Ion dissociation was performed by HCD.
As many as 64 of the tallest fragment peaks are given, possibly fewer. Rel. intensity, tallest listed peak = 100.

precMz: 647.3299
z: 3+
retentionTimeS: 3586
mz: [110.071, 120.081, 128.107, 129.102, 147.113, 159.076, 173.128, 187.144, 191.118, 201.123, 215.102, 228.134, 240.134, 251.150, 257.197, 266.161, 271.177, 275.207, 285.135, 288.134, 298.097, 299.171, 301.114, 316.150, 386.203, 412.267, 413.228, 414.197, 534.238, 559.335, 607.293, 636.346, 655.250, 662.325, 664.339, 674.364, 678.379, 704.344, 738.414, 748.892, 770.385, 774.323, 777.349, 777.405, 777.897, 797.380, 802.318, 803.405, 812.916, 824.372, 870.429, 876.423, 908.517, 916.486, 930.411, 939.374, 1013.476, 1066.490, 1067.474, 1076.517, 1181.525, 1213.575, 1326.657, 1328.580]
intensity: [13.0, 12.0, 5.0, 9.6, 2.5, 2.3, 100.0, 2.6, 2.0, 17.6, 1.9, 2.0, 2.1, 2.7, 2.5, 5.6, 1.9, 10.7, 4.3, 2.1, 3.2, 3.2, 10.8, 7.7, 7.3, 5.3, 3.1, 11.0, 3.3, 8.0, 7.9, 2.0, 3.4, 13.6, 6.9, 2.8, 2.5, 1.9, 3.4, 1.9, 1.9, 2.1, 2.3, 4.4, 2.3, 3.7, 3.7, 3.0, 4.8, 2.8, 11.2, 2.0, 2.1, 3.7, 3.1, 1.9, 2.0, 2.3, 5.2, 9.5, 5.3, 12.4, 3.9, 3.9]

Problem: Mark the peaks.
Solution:
- y1, 147.113
- y2, 275.207
- y3, 412.267
- y4, 559.335
- y5, 674.364
- y6, 803.405
- y7, 916.486
- y8, 1076.517
- y9, 1213.575
- y9^2, 607.293
- y10, 1326.657
- y12^2, 748.892
- y13^2, 777.405
- y14^2, 812.916
- y15^2, 870.429
- b2, 201.123
- b3, 316.150
- y1-H2O, 129.102
- y2-H2O, 257.197
- a2, 173.128
- internal-VD, 215.102
- internal-GGL, 228.134
- internal-IH, 251.150
- internal-HK, 266.161
- internal-FH, 285.135
- internal-HC[Carbamidomethyl], 298.097
- internal-AGGL, 299.171
- internal-DAGG, 301.114
- internal-FHK, 413.228
- imm H, 110.071
- imm F, 120.081

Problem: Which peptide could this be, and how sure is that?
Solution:
1. TVDAGGLIHC[Carbamidomethyl]IEDFHKK, 99%